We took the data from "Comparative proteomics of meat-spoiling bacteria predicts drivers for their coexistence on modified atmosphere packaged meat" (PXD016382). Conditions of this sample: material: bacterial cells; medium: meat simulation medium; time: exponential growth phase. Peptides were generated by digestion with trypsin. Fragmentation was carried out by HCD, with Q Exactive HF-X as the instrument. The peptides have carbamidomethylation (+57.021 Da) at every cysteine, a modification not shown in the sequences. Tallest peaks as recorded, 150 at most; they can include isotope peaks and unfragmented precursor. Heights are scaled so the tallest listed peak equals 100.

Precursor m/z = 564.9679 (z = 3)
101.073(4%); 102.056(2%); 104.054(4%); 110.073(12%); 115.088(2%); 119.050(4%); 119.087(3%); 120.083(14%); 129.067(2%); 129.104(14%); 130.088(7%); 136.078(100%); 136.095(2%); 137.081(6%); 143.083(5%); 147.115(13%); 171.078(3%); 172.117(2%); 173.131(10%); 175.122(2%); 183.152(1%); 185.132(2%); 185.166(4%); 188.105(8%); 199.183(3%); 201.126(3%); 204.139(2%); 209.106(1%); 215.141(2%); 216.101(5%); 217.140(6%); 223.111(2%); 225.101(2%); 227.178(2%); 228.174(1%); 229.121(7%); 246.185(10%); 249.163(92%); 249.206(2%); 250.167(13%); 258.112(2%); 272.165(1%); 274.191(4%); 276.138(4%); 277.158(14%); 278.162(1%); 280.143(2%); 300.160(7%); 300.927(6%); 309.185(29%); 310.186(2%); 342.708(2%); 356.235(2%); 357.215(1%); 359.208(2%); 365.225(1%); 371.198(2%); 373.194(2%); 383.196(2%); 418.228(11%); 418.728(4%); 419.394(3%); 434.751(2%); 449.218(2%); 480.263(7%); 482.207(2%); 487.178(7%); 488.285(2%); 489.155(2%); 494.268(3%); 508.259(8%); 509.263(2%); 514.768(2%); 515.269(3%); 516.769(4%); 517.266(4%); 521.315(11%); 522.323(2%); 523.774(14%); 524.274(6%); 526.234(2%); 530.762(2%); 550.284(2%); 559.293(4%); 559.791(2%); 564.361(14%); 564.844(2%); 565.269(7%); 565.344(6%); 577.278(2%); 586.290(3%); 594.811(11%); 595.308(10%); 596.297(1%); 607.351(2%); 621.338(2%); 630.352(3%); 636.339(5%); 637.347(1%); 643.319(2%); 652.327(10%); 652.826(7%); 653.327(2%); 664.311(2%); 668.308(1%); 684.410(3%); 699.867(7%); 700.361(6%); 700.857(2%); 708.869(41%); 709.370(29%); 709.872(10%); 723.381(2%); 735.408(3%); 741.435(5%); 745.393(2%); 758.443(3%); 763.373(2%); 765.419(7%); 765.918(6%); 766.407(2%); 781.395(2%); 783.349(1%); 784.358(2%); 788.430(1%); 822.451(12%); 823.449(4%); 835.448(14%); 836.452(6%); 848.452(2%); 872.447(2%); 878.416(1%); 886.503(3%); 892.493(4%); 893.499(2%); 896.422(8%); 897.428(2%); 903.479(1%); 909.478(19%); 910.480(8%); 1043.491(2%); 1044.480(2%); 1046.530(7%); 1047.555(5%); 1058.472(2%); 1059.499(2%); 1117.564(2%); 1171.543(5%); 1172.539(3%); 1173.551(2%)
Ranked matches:
- YILDAAHSSVDFQVK	very high
Mods: none
Monoisotopic mass: 1691.8519 Da
Precursor mass error: +17.7 ppm
Taxon: Brochothrix thermosphacta
Peak labels: 147.115 [y_1 +K], 246.185 [y_2 +V], 521.315 [y_4 +FQ], 636.339 [y_5 +D], 735.408 [y_6 +V], 822.451 [y_7 +S], 909.478 [y_8 +S], 1046.530 [y_9 +H], 523.774 [y_9^2], 559.293 [y_10^2 +A], 594.811 [y_11^2 +A], 652.327 [y_12^2 +D], 708.869 [y_13^2 +L], 765.419 [y_14^2 +I], 277.158 [b_2 +YI], 129.104 [y_1-H2O], 130.088 [y_1-NH3], 228.174 [y_2-H2O], 356.235 [y_3-H2O], 357.215 [y_3-NH3], 359.208 [y_6-H2O^2], 514.768 [y_9-H2O^2], 550.284 [y_10-H2O^2], 643.319 [y_12-H2O^2], 699.867 [y_13-H2O^2], 249.163 [a_2], 115.088 [internal-AA-CO], 143.083 [internal-AA], 199.183 [internal-IL-CO], 201.126 [internal-LD-CO], 209.106 [internal-AH], 225.101 [internal-HS], 227.178 [internal-IL], 229.121 [internal-LD], 258.112 [internal-DAA], 276.138 [internal-FQ], 280.143 [internal-AAH], 300.160 [internal-LDA], 371.198 [internal-LDAA], 101.073 [immonium Q], 110.073 [immonium H], 120.083 [immonium F], 136.078 [immonium Y], 137.081 [immonium Y isotope], 250.167 [a_2 isotope], 278.162 [b_2 isotope], 522.323 [y_4 isotope], 524.274 [y_9^2 isotope], 559.791 [y_10^2 isotope], 595.308 [y_11^2 isotope], 637.347 [y_5 isotope], 652.826 [y_12^2 isotope], 653.327 [y_12^2 2nd isotope], 709.370 [y_13^2 isotope], 709.872 [y_13^2 2nd isotope], 765.918 [y_14^2 isotope], 823.449 [y_7 isotope], 910.480 [y_8 isotope]